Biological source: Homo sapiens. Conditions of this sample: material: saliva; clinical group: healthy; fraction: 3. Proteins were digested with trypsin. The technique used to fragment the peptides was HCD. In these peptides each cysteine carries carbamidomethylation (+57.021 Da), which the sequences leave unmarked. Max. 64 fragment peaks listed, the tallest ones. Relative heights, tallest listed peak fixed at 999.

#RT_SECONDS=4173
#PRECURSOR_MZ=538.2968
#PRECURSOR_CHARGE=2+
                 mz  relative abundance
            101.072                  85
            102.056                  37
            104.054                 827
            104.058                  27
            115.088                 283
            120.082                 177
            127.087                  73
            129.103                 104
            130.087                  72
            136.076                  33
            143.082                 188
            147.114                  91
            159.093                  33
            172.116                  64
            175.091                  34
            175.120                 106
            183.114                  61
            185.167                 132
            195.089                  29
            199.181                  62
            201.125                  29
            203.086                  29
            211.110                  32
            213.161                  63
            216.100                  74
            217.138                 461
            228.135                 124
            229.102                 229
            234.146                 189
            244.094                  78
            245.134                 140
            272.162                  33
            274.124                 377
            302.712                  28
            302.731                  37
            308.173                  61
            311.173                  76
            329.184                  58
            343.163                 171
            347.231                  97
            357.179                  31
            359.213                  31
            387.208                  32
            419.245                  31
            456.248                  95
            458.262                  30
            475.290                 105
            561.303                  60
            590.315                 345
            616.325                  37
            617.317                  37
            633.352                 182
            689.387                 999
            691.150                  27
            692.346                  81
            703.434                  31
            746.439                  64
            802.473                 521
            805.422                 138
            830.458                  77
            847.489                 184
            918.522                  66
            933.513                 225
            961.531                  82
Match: AAMIVN(deam)QLSK, almost certain
Formula: C46H82N12O15S; Intensity explained: 73%; From protein: Junction plakoglobin (JUP, P14923)
Fragment matches: {"101.07": "imm Q", "104.05": "imm M", "115.09": "a2", "129.10": "y1-H2O", "130.09": "y1-NH3", "143.08": "b2", "147.11": "y1", "175.09": "int. AM-CO", "183.11": "int. LS-H2O", "185.17": "int. IV-CO", "201.13": "int. LS", "203.09": "int. AM", "213.16": "int. IV", "216.10": "int. N(deam)Q-CO", "217.14": "int. MI-CO", "234.15": "y2", "244.09": "int. N(deam)Q", "245.13": "int. MI", "274.12": "b3", "311.17": "int. QLS-H2O", "329.18": "int. QLS", "343.16": "int. VN(deam)Q", "347.23": "y3", "357.18": "int. N(deam)QL", "359.21": "a4", "387.21": "b4", "456.25": "int. IVN(deam)Q", "458.26": "y4-NH3", "475.29": "y4", "590.32": "y5", "689.39": "y6", "802.47": "y7", "933.51": "y8"}